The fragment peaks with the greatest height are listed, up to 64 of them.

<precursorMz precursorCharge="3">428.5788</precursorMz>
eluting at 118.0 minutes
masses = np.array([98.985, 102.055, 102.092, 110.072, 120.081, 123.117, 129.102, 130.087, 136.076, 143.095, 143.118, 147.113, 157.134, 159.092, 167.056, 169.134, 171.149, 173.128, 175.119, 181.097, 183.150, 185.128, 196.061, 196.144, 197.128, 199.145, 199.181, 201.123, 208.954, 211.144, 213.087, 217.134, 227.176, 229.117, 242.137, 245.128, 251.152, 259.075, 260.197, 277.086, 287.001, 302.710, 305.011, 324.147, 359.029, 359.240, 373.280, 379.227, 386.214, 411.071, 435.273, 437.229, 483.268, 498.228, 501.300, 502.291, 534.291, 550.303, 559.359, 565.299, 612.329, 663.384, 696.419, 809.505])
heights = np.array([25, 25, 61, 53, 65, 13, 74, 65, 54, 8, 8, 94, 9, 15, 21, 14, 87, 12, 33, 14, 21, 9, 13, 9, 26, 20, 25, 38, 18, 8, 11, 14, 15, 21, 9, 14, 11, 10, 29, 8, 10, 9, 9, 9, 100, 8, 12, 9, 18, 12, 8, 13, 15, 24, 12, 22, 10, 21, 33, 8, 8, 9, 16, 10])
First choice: VVEM[Oxidation]LHWLLK [0.99]
Formula: C61H98N14O14S; Theoretical neutral mass: 1282.7108 Da; Precursor error: +3.0 ppm; Matched intensity: 37%; From protein: Probable ADP-dependent glucokinase (C50D2.7, Q86S40); Location: 348-357; Protein's organism: Caenorhabditis elegans; Order taken from the database: E3-M4
Ion assignments:
* 102.055 = imm E
* 110.072 = imm H
* 129.102 = y1-H2O
* 130.087 = y1-NH3
* 147.113 = y1
* 159.092 = imm W
* 171.149 = a2
* 199.145 = b2
* 260.197 = y2
* 373.280 = y3
* 437.229 = LHW internal
* 534.291 = y8-H2O²⁺
* 559.359 = y4
* 696.419 = y5
* 809.505 = y6

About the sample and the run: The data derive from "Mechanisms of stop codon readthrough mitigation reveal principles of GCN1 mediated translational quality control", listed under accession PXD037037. The study covers Caenorhabditis elegans and Homo sapiens. Enzyme used for proteolysis: trypsin. Mass spectrometer Q Exactive HF, fragmentation HCD.